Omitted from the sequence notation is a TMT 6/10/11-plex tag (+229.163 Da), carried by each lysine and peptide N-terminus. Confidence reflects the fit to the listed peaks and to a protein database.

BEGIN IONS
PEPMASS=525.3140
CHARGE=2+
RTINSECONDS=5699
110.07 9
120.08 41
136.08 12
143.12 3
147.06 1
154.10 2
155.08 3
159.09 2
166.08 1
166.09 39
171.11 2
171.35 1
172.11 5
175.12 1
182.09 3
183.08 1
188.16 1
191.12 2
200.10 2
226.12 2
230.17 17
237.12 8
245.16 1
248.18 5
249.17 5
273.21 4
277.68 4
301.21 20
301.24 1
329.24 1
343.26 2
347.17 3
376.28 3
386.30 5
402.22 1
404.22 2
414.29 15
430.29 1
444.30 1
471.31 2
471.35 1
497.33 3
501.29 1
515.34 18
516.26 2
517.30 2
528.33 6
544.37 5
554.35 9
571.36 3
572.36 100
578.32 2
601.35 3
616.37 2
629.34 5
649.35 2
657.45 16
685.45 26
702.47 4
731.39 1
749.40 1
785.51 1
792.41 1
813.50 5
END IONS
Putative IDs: {"AITGIQAF": 0.99}
PTMs: only the fixed ones | Formula: C46[13C]4H81N10[15N]O13 | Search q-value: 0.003 | Order not fixed by the main ion series: none
Peak identities:
b(4) 572.36
immonium F 120.08
y(1) 166.09
b(5) 685.45
b(1) 301.21
b(3) 515.34
intact tag 230.17
a(5) 657.45
b(2) 414.29
b(4)-H2O 554.35
y(2) 237.12
a(2) 386.30
a(4) 544.37
b(6) 813.50
int. QA-CO 172.11
a(1) 273.21
b(3)-H2O 497.33
int. GI-CO 143.12
y(3)-H2O 347.17
int. QA 200.10
int. GI 171.11
a(6) 785.51

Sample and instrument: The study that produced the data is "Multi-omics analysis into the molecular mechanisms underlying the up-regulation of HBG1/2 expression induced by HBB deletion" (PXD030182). The origin of the sample is Homo sapiens. The study asks how homozygous knockout of HBB in the human erythroid progenitor cell line HUDEP2 leads to up-regulation of HBG1/2 (fetal globin). Wild-type and HBB-knockout cells (three biological replicates each) were compared by ATAC-seq, RNA-seq, TMT-labelled proteomics and TiO2-enriched phosphoproteomics. The sample: strain: HUDEP2; material: cells; mixed conditions: wild type and HBB knockout. The digest was prepared with trypsin. The instrument in this experiment was LTQ Orbitrap; ions were fragmented by HCD.